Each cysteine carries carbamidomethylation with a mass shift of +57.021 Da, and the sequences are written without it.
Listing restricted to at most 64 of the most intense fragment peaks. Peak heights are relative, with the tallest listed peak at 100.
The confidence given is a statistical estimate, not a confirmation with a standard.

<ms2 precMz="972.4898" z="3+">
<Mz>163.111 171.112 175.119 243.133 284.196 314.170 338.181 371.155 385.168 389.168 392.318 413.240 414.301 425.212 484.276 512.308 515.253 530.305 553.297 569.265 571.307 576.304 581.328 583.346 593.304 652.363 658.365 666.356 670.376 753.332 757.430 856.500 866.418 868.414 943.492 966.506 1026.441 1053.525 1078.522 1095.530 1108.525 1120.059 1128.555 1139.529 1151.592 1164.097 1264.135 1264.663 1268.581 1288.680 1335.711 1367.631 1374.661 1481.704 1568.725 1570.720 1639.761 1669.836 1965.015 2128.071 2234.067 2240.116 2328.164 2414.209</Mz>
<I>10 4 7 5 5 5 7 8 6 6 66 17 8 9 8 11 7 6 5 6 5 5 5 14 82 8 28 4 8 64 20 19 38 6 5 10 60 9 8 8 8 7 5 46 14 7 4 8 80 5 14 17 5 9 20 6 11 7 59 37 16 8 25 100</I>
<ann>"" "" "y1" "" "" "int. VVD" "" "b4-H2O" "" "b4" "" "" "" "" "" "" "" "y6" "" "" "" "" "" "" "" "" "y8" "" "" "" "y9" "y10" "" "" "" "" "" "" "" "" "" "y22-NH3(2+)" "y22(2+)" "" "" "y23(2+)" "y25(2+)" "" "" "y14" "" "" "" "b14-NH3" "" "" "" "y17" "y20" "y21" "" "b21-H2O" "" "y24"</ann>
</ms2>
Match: VSDSISAQYPVVDHEFDAVVVGAGGAGLR, 0.90
Mods: none
Error: +0.5 ppm
Cleavages seen: 13 of 28
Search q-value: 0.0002
Protein: Succinate dehydrogenase [ubiquinone] flavoprotein subunit, mitochondrial (SDHA, P31040)
Taxon: Homo sapiens
Precursor neutral mass: 2914.448 Da
Order not fixed by the main ion series: V1-S4, P10-V12, D13-E15, F16-V19, G22-A23, G24-L28

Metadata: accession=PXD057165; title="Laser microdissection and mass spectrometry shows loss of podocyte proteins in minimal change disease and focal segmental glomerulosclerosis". Sampled organism(s): Homo sapiens. Sample details: material: kidney glomeruli (laser-microdissected, FFPE biopsy); clinical group: minimal change disease. For digestion, trypsin was used. What were the spectra measured on? Q Exactive.